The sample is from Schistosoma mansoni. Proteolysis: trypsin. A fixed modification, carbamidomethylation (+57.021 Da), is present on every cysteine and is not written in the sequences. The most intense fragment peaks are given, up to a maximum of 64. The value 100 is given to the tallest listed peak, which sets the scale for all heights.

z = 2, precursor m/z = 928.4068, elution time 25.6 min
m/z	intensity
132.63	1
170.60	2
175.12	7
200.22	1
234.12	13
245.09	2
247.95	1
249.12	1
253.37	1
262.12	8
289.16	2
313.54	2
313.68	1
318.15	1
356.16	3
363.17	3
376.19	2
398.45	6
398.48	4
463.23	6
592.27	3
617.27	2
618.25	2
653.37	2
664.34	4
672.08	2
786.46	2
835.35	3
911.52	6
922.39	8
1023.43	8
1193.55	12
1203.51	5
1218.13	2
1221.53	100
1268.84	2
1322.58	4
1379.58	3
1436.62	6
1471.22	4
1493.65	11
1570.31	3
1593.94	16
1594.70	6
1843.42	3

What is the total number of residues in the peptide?
Length: 18 residues.

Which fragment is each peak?
1221.53 [y11+], 234.12 [a2+], 1493.65 [y15+], 922.39 [y8+], 1023.43 [y9+], 262.12 [b2+], 175.12 [y1+], 1594.70 [y16+], 1436.62 [y14+], 463.23 [y4+], 1322.58 [y12+], 835.35 [y7+], 592.27 [y5+], 363.17 [b3+], 289.16 [y2+], 245.09 [b2-NH3+], 376.19 [y3+], 618.25 [b7-NH3+], 617.27 [b7-H2O+], 249.12 [internal FT]

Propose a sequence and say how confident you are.
  NFTGGGTPTTSNEESSNR (99%)

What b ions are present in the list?
b2 and b3.

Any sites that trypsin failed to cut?
None were missed.

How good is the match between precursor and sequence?
Computed m/z 928.4063, giving +0.6 ppm error.

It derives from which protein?
non-specific serine/threonine protein kinase (A0A3Q0KCJ4), residues 530 to 547.